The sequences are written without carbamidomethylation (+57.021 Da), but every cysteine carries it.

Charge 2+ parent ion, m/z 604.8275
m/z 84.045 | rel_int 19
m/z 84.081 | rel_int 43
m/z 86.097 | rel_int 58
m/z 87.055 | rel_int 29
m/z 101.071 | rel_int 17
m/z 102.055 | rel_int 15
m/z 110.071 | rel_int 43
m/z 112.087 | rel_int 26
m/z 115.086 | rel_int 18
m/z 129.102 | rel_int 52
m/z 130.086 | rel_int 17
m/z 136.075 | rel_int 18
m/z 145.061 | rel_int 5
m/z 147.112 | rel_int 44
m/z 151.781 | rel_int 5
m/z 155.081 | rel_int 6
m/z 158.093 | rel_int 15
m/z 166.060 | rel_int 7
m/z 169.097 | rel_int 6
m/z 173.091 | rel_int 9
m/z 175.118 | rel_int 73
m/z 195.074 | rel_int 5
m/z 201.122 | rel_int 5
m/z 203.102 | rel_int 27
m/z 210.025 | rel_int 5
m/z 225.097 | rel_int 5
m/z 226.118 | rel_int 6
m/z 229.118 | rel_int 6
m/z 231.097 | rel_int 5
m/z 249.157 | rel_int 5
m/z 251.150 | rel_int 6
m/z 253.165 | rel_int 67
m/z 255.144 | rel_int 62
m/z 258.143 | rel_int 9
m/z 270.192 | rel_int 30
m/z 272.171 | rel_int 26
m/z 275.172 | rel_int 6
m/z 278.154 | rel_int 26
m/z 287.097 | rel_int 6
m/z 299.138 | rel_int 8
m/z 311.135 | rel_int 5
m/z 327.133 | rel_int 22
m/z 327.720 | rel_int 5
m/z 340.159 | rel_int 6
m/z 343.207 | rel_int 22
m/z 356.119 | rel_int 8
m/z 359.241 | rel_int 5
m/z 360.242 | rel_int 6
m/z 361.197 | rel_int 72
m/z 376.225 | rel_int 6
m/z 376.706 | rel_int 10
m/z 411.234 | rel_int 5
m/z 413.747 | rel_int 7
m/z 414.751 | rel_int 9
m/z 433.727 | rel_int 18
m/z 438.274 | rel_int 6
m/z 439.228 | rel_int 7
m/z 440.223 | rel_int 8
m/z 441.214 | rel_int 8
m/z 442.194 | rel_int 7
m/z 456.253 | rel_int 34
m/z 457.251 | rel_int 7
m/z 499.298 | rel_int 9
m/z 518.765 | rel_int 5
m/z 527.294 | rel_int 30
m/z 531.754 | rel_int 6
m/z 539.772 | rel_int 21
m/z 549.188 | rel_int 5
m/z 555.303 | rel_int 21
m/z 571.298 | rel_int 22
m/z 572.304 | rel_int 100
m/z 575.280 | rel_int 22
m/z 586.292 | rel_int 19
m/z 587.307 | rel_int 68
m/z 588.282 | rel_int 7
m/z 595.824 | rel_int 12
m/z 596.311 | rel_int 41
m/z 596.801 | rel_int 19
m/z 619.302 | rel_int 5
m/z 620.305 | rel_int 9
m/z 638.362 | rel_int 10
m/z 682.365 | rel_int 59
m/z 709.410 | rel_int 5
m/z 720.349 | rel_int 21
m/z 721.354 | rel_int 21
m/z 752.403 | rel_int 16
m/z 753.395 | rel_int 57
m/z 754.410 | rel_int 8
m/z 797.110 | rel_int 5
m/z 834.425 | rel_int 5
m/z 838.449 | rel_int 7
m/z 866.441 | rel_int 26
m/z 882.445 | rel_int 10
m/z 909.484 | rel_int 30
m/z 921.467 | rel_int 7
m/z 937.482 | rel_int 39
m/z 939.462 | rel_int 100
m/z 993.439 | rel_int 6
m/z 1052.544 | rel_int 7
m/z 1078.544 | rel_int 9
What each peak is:
- immonium E-H2O, 84.045
- immonium L/I, 86.097
- immonium N, 87.055
- immonium Q, 101.071
- immonium E, 102.055
- immonium R-NH3, 112.087
- y1-NH3+, 158.093
- AP internal, 169.097
- y1+, 175.118
- PQ internal, 226.118
- b2-NH3+, 253.165
- y2-NH3+, 255.144
- b2+, 270.192
- y2+, 272.171
- PQN internal, 340.159
- y3+, 343.207
- b7++, 376.706
- b8++, 433.727
- b4-NH3+, 439.228
- y4-NH3+, 440.223
- b4+, 456.253
- y4+, 457.251
- a5+, 499.298
- b5+, 527.294
- y10-NH3++, 539.772
- parent-H2O++, 595.824
- parent-NH3++, 596.311
- y6+, 682.365
- b7+, 752.403
- y7+, 753.395
- a8+, 838.449
- b8+, 866.441
- y8+, 882.445
- a9+, 909.484
- b9+, 937.482
- y9+, 939.462
- y10-NH3+, 1078.544
Hits:
1) LRGEAPQNAPR - near certain
PTMs: none | Theoretical neutral mass: 1207.6422 Da | Error: -1.4 ppm | Matched intensity: 51% | Organism: Mus musculus | Precursor neutral mass: 1207.640 Da | Order taken from the database: L1-R2, P6-Q7

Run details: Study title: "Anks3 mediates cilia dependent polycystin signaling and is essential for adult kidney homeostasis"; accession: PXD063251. Sample source (organism): Mus musculus. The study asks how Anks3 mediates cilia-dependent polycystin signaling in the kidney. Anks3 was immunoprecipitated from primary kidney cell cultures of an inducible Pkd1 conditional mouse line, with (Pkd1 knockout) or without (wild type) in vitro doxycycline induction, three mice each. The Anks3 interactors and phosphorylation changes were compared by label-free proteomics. Conditions of this sample: strain: Pkd1 flox/flox; Pax8rtTA; TetOCre; material: primary kidney cell culture; extract: anti-Anks3 immunoprecipitate, 75 kDa gel band. Proteins were subjected to digestion with trypsin. The spectra were recorded on Q Exactive Plus.